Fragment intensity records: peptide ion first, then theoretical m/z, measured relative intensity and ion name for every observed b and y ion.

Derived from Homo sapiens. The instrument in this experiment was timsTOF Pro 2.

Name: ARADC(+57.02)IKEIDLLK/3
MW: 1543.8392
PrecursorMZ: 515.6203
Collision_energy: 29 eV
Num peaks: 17
299.183 67 b3
301.200 68 y5++
414.210 79 b4
429.768 83 y7++
472.735 100 b8++
488.308 52 y4
574.240 59 b5
586.790 92 b10++
601.392 96 y5
643.332 52 b11++
687.324 70 b6
730.435 33 y6
815.419 70 b7
858.529 51 y7
944.462 96 b8
1057.546 31 b9
1285.657 54 b11

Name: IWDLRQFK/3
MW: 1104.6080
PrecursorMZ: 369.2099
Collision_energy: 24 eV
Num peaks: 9
294.181 62 y2
346.216 73 y5++
403.730 100 y6++
422.240 36 y3
496.769 68 y7++
578.341 76 y4
691.425 31 y5
806.452 53 y6
812.441 30 b6

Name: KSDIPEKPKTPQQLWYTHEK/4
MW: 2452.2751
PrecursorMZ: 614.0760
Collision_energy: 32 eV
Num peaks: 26
276.155 45 y2
331.161 44 b3
413.214 43 y3
432.206 57 y6++
444.245 43 b4
488.748 58 y7++
514.262 82 y4
541.298 33 b5
665.333 48 y10++
670.341 100 b6
675.375 32 b12++
677.325 74 y5
715.857 6 y11++
739.404 41 b13++
779.904 39 y12++
795.946 98 b14++
798.436 47 b7
828.431 20 y13++
863.405 57 y6
892.478 66 y14++
970.517 23 b16++
976.489 33 y7
1021.041 54 b17++
1104.547 48 y8
1124.631 33 b10
1329.659 27 y10

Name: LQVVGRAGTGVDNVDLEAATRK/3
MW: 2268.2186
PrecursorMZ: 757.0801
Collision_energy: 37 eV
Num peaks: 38
242.150 97 b2
338.193 38 y6++
341.218 32 b3
394.735 67 y7++
404.262 42 y3
440.287 26 b4
452.248 38 y8++
470.272 47 b10++
475.299 29 y4
519.806 32 b11++
546.336 74 y5
558.804 38 y10++
577.320 24 b12++
616.318 19 y11++
634.341 32 b13++
653.409 22 b6
675.378 100 y6
683.875 28 b14++
724.446 17 b7
741.389 23 b15++
781.468 17 b8
788.462 59 y7
808.916 40 y16++
882.516 28 b9
903.489 66 y8
915.477 41 y18++
939.537 17 b10
965.011 36 y19++
1002.558 32 y9
1014.545 100 y20++
1038.605 23 b11
1062.064 30 b21++
1078.575 25 y21++
1116.601 25 y10
1153.632 38 b12
1231.628 21 y11
1267.675 10 b13
1481.771 10 b15

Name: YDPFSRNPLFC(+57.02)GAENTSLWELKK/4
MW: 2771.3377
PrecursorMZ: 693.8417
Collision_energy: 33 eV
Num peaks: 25
275.208 66 y2
279.098 58 b2
352.211 74 y5++
440.701 70 b7++
489.227 84 b8++
517.334 49 y4
545.769 100 b9++
559.814 63 y9++
610.251 36 b5
624.335 73 y10++
659.854 81 y11++
688.364 51 y12++
699.319 33 b11++
703.414 43 y5
768.380 75 y13++
816.498 58 y6
841.914 52 y14++
880.395 53 b7
903.530 84 y7
1004.578 21 y8
1090.532 31 b9
1118.620 22 y9
1125.570 75 y19++
1199.105 64 y20++
1375.722 54 y12

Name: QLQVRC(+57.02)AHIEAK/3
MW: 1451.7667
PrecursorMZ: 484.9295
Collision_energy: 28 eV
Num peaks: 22
218.150 57 y2
299.171 81 y5++
347.193 45 y3
370.208 35 b3
428.727 46 b7++
460.277 61 y4
492.756 76 y8++
497.256 53 b8++
542.290 100 y9++
553.798 16 b9++
597.336 47 y5
606.319 82 y10++
618.319 85 b10++
625.378 54 b5
653.838 64 b11++
662.861 75 y11++
668.373 35 y6
785.409 25 b6
828.403 26 y7
856.446 45 b7
984.504 31 y8
993.505 30 b8

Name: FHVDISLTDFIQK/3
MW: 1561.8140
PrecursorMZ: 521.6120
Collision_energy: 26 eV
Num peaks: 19
275.171 14 y2
285.135 38 b2
350.177 47 b6++
376.203 32 y6++
384.203 31 b3
388.255 41 y3
406.719 48 b7++
499.230 49 b4
535.324 60 y4
588.290 22 b10++
612.314 74 b5
644.832 28 b11++
650.351 68 y5
699.346 56 b6
751.398 100 y6
812.430 47 b7
864.483 18 y7
951.515 16 y8
1175.573 20 b10

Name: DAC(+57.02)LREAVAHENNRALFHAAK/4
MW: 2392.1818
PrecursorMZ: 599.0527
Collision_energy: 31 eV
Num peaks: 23
289.187 56 y3
347.102 50 b3
373.169 71 b6++
408.687 100 b7++
426.246 60 y4
514.293 72 y9++
562.269 46 b10++
571.315 43 y10++
573.314 62 y5
616.287 53 b5
635.836 85 y11++
686.398 27 y6
704.366 61 y12++
739.884 81 y13++
745.330 90 b6
789.418 71 y14++
816.367 88 b7
854.403 48 b15++
915.435 52 b8
967.509 38 y17++
984.479 87 b17++
986.472 90 b9
1270.665 53 y11

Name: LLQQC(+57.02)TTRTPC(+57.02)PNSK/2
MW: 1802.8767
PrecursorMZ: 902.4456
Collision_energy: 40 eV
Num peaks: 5
355.234 100 b3
445.241 8 y4
605.271 65 y5
803.372 53 y7
1161.568 58 y10

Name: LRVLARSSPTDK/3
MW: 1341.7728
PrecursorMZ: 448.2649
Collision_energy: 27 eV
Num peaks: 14
262.140 19 y2
270.192 18 b2
355.245 25 b6++
398.761 25 b7++
442.277 31 b8++
460.240 14 y4
482.345 20 b4
490.804 16 b9++
537.301 32 y10++
541.327 16 b10++
547.272 11 y5
553.382 11 b5
598.841 100 b11++
980.600 13 b9